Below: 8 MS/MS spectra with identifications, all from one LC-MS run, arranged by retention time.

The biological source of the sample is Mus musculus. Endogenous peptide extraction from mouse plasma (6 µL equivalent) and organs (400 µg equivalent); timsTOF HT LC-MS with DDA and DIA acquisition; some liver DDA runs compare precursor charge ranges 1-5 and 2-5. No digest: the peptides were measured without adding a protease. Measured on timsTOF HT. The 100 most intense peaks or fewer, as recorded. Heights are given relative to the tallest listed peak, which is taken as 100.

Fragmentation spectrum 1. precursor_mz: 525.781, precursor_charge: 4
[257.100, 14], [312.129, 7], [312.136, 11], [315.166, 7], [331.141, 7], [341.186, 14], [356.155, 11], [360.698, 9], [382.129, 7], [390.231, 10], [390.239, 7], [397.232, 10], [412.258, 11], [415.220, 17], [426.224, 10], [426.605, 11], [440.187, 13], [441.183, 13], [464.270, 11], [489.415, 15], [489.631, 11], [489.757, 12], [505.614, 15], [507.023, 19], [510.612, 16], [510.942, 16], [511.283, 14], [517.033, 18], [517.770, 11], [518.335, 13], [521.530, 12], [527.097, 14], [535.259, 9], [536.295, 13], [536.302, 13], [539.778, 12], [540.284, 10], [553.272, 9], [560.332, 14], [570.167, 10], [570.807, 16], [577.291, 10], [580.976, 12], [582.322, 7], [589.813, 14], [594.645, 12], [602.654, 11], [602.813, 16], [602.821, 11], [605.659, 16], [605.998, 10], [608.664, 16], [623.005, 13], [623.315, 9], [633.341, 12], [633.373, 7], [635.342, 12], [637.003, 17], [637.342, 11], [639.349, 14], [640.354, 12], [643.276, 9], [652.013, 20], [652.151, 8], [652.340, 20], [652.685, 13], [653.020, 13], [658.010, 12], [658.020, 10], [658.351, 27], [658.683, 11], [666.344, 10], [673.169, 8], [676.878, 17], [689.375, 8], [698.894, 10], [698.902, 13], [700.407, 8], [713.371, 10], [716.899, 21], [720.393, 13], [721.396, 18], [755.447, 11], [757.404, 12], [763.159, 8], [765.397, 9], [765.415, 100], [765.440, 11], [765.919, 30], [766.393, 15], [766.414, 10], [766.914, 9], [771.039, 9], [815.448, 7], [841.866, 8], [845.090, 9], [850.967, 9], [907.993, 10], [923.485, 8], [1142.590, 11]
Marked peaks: 360.698 y6^2+, 390.231 y3, 440.187 b6-18, 441.183 b6-17, 510.612 y14^3+, 510.942 y14^3+ 13C, 517.770 b12-17^2+, 518.335 y4, 521.530 precursor-17^4+, 553.272 b7-18, 658.020 y19^3+, 716.899 y13^2+, 720.393 y6, 765.415 y14^2+, 765.919 y14^2+ 13C, 766.414 y14^2+ 13C2, 766.914 y14^2+ 13C3
Proposed sequence: GAGTNGLPTKGPTEVSDKKKD - 90%

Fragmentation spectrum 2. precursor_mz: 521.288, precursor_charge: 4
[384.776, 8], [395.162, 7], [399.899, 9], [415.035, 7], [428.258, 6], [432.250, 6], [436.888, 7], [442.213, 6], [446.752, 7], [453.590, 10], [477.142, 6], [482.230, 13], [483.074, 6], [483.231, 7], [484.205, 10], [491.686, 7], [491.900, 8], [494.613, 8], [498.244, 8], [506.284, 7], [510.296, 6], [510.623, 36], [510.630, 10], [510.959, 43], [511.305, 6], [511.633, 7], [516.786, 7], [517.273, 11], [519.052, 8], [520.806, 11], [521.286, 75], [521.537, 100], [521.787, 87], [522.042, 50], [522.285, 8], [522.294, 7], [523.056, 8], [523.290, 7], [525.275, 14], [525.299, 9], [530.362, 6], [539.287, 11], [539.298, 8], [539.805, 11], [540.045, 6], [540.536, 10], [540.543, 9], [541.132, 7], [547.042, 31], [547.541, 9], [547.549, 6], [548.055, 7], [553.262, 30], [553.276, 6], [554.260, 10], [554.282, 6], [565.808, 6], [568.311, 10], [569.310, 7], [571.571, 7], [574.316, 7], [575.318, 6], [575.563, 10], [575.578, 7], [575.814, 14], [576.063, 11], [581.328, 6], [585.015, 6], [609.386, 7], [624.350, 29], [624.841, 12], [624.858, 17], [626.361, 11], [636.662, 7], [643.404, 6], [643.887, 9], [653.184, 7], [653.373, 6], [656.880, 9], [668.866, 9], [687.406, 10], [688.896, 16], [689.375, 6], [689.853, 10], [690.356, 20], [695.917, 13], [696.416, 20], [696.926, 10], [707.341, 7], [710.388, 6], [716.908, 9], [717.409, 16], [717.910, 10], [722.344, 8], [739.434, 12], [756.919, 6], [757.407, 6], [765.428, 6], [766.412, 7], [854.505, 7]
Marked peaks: 482.230 b4, 483.231 b4 13C, 510.623 y14^3+, 510.959 y14^3+ 13C, 516.786 precursor-18^4+, 521.286 precursor^4+, 521.537 precursor^4+ 13C, 521.787 precursor^4+ 13C2, 522.042 precursor^4+ 13C3, 525.275 a5, 539.298 y9^2+, 553.262 b5, 554.260 b5 13C, 574.316 y4-17, 624.350 y11^2+, 636.662 b18^3+, 687.406 y5-17, 689.853 b14^2+, 707.341 b7, 716.908 y13^2+, 756.919 y14-17^2+, 765.428 y14^2+
Proposed sequence: GRMHAPGKGLSQSALPYRR - 99%

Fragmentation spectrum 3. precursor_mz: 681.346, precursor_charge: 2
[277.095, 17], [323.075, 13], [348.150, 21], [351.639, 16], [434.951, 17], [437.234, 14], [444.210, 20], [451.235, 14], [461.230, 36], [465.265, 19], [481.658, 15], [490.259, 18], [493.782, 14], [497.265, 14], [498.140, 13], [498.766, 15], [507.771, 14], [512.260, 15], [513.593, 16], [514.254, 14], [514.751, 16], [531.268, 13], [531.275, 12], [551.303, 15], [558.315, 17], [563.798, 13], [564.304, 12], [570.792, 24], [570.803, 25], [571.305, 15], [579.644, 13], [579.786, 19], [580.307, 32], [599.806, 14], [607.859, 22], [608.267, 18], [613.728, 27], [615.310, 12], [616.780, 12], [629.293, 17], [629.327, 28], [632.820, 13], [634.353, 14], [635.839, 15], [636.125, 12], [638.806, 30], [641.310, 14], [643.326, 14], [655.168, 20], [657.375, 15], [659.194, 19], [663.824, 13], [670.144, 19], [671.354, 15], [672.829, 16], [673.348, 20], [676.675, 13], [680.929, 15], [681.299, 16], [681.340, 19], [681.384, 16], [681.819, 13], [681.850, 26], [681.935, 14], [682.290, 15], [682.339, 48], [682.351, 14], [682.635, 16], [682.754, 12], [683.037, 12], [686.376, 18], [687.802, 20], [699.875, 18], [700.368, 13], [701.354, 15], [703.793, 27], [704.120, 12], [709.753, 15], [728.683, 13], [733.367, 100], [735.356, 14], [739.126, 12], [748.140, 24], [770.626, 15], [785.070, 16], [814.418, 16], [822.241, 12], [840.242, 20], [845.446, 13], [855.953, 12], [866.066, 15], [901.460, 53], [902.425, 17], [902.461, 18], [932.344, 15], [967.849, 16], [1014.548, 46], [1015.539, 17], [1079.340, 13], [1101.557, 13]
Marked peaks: 348.150 y4, 444.210 y5-17, 451.235 b9^2+, 461.230 y5, 498.766 b10-18^2+, 507.771 b10^2+, 514.254 b5-17, 570.792 b12-18^2+, 615.310 b13^2+, 629.327 y7, 672.829 precursor-17^2+, 700.368 y8, 733.367 b7, 901.460 b9, 902.461 b9 13C, 1014.548 b10, 1101.557 b11
Proposed sequence: LSSSRMAPALSGAN - 90%

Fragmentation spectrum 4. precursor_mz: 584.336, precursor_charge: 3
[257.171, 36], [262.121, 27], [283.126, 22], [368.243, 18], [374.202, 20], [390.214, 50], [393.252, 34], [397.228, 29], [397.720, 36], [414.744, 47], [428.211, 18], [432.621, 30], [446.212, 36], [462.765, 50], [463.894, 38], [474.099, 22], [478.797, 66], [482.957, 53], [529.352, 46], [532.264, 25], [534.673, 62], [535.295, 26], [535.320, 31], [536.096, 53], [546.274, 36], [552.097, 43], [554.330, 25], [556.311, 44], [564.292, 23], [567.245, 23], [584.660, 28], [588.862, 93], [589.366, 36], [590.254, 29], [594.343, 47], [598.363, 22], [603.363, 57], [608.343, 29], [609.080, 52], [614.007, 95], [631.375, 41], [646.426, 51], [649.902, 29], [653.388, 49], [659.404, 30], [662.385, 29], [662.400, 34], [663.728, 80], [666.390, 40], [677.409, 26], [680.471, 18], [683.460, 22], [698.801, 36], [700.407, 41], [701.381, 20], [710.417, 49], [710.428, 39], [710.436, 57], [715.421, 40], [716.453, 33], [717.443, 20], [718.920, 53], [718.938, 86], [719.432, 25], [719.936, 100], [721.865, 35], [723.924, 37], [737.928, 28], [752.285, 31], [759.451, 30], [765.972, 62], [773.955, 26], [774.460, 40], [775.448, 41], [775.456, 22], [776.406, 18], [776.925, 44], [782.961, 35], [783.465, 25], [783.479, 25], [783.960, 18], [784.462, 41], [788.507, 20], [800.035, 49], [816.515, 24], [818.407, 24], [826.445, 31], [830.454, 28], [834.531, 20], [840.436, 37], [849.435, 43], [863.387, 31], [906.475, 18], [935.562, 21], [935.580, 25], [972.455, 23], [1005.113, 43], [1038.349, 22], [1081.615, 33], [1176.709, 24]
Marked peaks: 428.211 b4, 588.862 y10^2+, 589.366 y10^2+ 13C, 608.343 y5, 653.388 y11-18^2+, 662.400 y11^2+, 677.409 b12-17^2+, 710.417 y12-17^2+, 718.938 y12^2+, 773.955 y13-18^2+, 774.460 y13-17^2+, 782.961 y13^2+, 783.465 y13^2+ 13C, 935.562 y8, 1176.709 y10
Proposed sequence: DAQLFIQKKAVKNFT - 99%

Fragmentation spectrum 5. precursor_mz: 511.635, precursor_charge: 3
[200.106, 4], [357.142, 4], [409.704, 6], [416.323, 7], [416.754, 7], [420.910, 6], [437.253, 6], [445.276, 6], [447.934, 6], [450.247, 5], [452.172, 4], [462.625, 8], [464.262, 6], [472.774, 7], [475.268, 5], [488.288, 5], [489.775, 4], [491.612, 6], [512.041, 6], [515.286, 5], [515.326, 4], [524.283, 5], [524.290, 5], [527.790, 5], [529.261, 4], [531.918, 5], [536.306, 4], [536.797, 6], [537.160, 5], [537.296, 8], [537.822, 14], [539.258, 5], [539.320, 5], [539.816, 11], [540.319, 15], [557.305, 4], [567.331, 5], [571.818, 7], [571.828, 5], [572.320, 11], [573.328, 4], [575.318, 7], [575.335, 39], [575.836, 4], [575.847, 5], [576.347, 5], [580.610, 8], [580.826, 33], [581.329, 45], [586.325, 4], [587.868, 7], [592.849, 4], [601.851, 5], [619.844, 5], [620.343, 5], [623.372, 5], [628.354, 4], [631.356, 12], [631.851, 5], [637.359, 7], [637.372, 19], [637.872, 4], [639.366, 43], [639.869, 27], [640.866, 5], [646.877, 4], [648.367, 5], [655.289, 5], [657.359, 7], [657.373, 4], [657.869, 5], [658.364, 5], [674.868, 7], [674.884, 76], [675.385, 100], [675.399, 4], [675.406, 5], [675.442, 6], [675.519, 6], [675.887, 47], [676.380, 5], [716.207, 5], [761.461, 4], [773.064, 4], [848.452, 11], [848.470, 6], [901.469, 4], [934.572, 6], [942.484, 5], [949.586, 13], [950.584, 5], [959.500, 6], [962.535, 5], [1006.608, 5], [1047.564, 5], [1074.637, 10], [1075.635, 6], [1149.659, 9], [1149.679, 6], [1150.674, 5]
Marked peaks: 437.253 b5-18, 539.816 y9^2+, 575.335 y10^2+, 575.836 y10^2+ 13C, 639.366 y11^2+, 639.869 y11^2+ 13C, 674.884 y12^2+, 675.385 y12^2+ 13C, 949.586 y8, 950.584 y8 13C, 1149.659 y10
Proposed sequence: AIAQAESLRYKLLG - 99%

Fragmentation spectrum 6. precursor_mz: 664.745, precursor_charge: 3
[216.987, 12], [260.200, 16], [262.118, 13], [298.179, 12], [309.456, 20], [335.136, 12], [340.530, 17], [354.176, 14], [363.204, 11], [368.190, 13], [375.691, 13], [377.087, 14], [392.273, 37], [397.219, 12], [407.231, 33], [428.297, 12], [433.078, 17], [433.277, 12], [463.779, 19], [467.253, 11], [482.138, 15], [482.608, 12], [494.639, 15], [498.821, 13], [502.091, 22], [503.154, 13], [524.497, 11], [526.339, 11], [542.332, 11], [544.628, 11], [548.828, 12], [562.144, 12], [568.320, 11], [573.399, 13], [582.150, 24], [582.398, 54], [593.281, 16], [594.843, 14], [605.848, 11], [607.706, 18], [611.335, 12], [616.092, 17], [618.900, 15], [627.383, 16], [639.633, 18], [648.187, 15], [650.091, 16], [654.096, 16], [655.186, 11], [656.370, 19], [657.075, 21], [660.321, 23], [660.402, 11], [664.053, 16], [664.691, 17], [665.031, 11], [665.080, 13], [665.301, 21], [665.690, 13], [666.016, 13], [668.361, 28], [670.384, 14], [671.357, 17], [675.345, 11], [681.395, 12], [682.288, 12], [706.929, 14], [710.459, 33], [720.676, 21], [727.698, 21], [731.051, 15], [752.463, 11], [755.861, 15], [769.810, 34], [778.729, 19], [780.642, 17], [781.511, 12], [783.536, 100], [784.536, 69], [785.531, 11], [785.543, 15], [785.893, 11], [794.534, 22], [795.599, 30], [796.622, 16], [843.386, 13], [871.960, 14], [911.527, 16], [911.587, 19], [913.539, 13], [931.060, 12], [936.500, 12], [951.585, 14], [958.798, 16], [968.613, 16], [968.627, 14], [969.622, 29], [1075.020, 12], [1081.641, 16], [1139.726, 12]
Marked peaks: 260.200 y2, 298.179 PLS internal, 392.273 y7^2+, 573.399 y5, 582.398 b6, 710.459 b8, 783.536 y7, 784.536 y7 13C, 785.543 y7 13C2, 911.527 b11, 911.587 y8, 951.585 y9-17, 968.613 y9, 1081.641 b13
Proposed sequence: AKVAVLGASGGIGQPLSLLLK - 90%

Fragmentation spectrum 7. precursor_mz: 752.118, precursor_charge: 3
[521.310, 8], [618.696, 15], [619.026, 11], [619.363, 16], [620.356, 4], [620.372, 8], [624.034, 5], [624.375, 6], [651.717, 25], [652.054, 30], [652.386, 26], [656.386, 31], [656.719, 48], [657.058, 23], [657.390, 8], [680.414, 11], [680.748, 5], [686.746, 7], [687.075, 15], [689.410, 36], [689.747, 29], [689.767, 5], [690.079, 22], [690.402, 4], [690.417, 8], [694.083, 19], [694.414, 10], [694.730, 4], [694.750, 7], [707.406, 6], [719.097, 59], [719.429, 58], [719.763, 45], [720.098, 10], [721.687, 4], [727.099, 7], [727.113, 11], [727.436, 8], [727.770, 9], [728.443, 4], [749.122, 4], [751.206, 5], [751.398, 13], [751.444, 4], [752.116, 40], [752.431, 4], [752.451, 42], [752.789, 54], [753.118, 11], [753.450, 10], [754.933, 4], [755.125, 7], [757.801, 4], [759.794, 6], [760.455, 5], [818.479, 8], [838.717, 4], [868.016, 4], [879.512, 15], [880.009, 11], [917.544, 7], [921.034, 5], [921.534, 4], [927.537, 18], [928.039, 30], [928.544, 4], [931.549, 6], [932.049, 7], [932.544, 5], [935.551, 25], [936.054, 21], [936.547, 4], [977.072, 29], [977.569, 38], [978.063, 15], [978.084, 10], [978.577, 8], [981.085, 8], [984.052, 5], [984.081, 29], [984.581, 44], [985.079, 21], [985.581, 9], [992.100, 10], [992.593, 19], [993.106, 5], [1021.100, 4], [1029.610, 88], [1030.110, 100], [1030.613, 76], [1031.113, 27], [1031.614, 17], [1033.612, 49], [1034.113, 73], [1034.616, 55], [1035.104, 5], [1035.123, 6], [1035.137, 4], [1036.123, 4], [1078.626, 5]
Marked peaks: 521.310 b5, 686.746 y19^3+, 687.075 y19^3+ 13C, 707.406 b7, 719.097 y20^3+, 719.429 y20^3+ 13C, 719.763 y20^3+ 13C2, 720.098 y20^3+ 13C3, 752.116 precursor^3+, 752.451 precursor^3+ 13C, 752.789 precursor^3+ 13C2, 753.118 precursor^3+ 13C3, 917.544 b9, 931.549 y17^2+, 932.049 y17^2+ 13C, 932.544 y17^2+ 13C2, 977.072 b18^2+, 977.569 b18^2+ 13C, 978.063 b18^2+ 13C2, 981.085 y18^2+, 1021.100 y19-17^2+, 1029.610 y19^2+, 1030.110 y19^2+ 13C, 1030.613 y19^2+ 13C2, 1031.113 y19^2+ 13C3, 1033.612 b19^2+, 1034.113 b19^2+ 13C, 1034.616 b19^2+ 13C2, 1035.123 b19^2+ 13C3
Proposed sequence: VPPVQVSPLIKFGRYSALIIG - 90%

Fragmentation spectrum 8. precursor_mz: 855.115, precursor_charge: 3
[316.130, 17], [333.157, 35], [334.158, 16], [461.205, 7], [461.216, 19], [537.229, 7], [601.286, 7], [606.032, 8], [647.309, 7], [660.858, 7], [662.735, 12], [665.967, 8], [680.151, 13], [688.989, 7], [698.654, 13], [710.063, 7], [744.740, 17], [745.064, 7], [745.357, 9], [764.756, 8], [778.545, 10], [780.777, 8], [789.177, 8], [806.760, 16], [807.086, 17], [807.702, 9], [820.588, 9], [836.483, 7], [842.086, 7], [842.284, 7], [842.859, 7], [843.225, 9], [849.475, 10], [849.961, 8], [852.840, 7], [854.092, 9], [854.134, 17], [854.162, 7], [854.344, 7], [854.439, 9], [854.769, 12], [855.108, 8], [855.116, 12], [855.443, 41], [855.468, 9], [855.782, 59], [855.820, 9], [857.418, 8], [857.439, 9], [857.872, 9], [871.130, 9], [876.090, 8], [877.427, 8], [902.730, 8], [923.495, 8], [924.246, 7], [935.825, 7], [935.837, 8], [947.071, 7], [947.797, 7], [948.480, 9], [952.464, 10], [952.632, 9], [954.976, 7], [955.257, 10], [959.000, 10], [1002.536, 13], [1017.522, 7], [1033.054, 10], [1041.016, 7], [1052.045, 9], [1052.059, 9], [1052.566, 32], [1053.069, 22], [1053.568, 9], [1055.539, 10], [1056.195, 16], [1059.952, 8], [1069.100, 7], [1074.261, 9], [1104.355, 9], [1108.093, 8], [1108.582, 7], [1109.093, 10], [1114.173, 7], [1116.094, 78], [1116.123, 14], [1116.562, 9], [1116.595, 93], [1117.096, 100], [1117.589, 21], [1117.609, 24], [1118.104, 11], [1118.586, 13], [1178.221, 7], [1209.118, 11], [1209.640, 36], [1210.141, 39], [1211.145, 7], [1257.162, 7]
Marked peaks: 316.130 y2-17, 333.157 y2, 334.158 y2 13C, 461.216 y3, 601.286 b6, 647.309 y5, 855.116 precursor^3+, 923.495 b16^2+, 959.000 b17^2+, 1002.536 b18^2+, 1052.059 b19^2+, 1116.094 b20^2+, 1116.595 b20^2+ 13C, 1117.096 b20^2+ 13C2, 1117.589 b20^2+ 13C3, 1209.118 b21^2+
Proposed sequence: DPTSVTLKPM(ox)EIRTFLASVQWQ - 90%